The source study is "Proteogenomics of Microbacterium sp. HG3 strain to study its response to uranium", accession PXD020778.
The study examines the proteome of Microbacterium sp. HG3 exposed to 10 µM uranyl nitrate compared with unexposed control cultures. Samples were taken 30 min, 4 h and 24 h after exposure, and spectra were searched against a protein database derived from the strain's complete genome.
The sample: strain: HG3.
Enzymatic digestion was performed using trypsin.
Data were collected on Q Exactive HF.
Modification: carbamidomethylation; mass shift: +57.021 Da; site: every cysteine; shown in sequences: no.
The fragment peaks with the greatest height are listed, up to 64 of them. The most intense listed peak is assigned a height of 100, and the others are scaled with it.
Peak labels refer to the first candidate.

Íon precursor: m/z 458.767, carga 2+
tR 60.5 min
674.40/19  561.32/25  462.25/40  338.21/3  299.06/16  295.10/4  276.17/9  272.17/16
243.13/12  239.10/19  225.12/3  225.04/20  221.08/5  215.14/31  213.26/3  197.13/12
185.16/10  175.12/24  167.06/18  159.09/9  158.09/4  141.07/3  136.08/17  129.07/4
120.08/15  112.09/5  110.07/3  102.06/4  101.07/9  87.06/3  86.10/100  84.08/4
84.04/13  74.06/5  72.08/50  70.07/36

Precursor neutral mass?
Take the m/z, subtract 1.00728, multiply what remains by 2, and you get 915.519 Da.

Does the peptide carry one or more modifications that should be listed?
No modification to report.

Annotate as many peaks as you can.
175.12 y1
276.17 y2
462.25 y3
561.32 y4
674.40 y5
243.13 b2
158.09 y1-NH3
225.12 b2-H2O
338.21 b3-H2O
102.06 a1
215.14 a2
72.08 V immonium
74.06 T immonium
84.04 E-H2O immonium
86.10 L/I immonium
112.09 R-NH3 immonium
159.09 W immonium

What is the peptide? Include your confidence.
ELLVWTR, firm

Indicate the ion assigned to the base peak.
The signal at m/z 86.10 is annotated L/I immonium: the immonium ion of leucine or isoleucine.

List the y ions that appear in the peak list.
y1, y2, y3, y4 and y5.

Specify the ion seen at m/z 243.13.
For m/z 243.13, the assignment is b2: the first 2 residues (EL), charge 1+.